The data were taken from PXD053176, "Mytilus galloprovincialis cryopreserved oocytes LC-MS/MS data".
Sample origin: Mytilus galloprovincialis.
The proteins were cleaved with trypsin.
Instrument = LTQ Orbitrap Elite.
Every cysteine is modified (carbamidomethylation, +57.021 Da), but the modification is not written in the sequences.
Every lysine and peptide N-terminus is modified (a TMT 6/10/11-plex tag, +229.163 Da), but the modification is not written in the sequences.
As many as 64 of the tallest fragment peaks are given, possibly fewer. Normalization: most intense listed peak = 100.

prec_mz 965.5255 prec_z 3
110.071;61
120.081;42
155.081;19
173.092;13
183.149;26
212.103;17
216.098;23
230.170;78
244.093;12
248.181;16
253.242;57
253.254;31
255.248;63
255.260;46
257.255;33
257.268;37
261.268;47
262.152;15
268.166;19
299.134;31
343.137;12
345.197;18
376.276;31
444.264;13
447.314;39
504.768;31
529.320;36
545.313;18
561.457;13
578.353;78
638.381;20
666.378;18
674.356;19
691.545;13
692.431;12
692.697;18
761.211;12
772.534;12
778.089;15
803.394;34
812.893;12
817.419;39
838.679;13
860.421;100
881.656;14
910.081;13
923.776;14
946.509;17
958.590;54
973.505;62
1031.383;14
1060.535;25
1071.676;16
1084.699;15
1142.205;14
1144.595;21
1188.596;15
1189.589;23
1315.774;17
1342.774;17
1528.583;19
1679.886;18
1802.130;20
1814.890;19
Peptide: DVTEEGLSQTFATNTIGPLIMAK
Confidence: 99%
Modifications: only the fixed ones | Formula: C122[13C]8H214N28[15N]2O41S | Monoisotopic mass: 2893.5513 Da | Precursor error: +1.2 ppm | Share of listed intensity explained: 38% | Bond coverage: 14 of 22 | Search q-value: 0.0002 | Observed mass: 2893.555 Da | Stretches of unproven order: T10-T15, G17-I20
Annotation:
110.071;61 "?"
120.081;42 "immonium F"
155.081;19 "?"
173.092;13 "?"
183.149;26 "?"
212.103;17 "?"
216.098;23 "?"
230.170;78 "whole tag"
244.093;12 "?"
248.181;16 "?"
253.242;57 "?"
253.254;31 "?"
255.248;63 "?"
255.260;46 "?"
257.255;33 "?"
257.268;37 "?"
261.268;47 "?"
262.152;15 "?"
268.166;19 "int IGP"
299.134;31 "?"
343.137;12 "?"
345.197;18 "b(1)"
376.276;31 "y(1)"
444.264;13 "b(2)"
447.314;39 "y(2)"
504.768;31 "?"
529.320;36 "?"
545.313;18 "b(3)"
561.457;13 "?"
578.353;78 "y(3)"
638.381;20 "?"
666.378;18 "?"
674.356;19 "b(4)"
691.545;13 "?"
692.431;12 "?"
692.697;18 "?"
761.211;12 "?"
772.534;12 "?"
778.089;15 "?"
803.394;34 "b(5)"
812.893;12 "?"
817.419;39 "?"
838.679;13 "?"
860.421;100 "b(6)"
881.656;14 "?"
910.081;13 "?"
923.776;14 "?"
946.509;17 "?"
958.590;54 "y(7)"
973.505;62 "b(7)"
1031.383;14 "?"
1060.535;25 "b(8)"
1071.676;16 "y(8)"
1084.699;15 "?"
1142.205;14 "?"
1144.595;21 "?"
1188.596;15 "b(9)"
1189.589;23 "?"
1315.774;17 "?"
1342.774;17 "?"
1528.583;19 "?"
1679.886;18 "?"
1802.130;20 "?"
1814.890;19 "?"